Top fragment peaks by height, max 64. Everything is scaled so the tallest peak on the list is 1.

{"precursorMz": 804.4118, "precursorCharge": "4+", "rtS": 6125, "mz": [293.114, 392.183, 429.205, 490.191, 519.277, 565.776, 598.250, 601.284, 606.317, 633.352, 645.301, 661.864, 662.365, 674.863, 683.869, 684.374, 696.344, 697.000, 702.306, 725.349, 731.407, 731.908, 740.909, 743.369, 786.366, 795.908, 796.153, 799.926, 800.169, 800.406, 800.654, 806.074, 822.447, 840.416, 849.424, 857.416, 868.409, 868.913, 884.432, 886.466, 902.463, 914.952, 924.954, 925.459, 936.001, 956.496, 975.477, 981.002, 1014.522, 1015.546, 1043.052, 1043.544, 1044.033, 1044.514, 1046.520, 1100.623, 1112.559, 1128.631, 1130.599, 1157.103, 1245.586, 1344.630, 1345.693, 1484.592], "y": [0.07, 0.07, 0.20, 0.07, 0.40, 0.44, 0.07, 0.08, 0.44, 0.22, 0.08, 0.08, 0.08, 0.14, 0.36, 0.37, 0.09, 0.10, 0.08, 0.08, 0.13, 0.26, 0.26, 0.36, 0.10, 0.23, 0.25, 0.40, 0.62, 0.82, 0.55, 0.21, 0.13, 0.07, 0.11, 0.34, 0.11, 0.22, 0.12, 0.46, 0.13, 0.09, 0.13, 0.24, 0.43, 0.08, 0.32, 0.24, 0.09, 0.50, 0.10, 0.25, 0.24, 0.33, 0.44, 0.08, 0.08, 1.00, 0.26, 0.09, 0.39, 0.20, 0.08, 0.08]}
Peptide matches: {"VTREDITSLLHTIYEVVDSSVNHSPTSSK": "99%"}
Share of listed intensity explained: 61%
Cleavages seen: 16 of 28
From protein: Protein naked cuticle homolog 1 (NKD1, Q969G9)
Protein's organism: Homo sapiens
Interpreted peaks: 519.28 y5; 606.32 y6; 743.37 y7; 857.42 y8; 429.21 y8(2+); 956.50 y9; 565.78 y11(2+); 1245.59 y12; 1344.63 y13; 868.41 y16(2+); 924.95 y17(2+); 975.48 y18(2+); 696.34 y19(3+); 1157.10 y21(2+); 601.28 b5; 902.46 b8; 1015.55 b9; 1128.63 b10; 633.35 b11(2+); 683.87 b12(2+); 886.47 b15(2+); 936.00 b16(2+); 1043.05 b18(2+); 725.35 y7-H2O; 884.43 b8-H2O; 674.86 b12-H2O(2+); 731.41 b13-H2O(2+); 731.91 b13-NH3(2+); 800.17 precursor-NH3(4+); 293.11 internal-YE; 392.18 internal-YEV; 684.37 b12(2+)+i; 868.91 y16(2+)+i; 925.46 y17(2+)+i

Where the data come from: Material from Homo sapiens was analysed. Sample details: strain: U2OS; extract: His10-SUMO-2 conjugate purification (denaturing). The protease here was trypsin. Tandem mass spectra were obtained by HCD.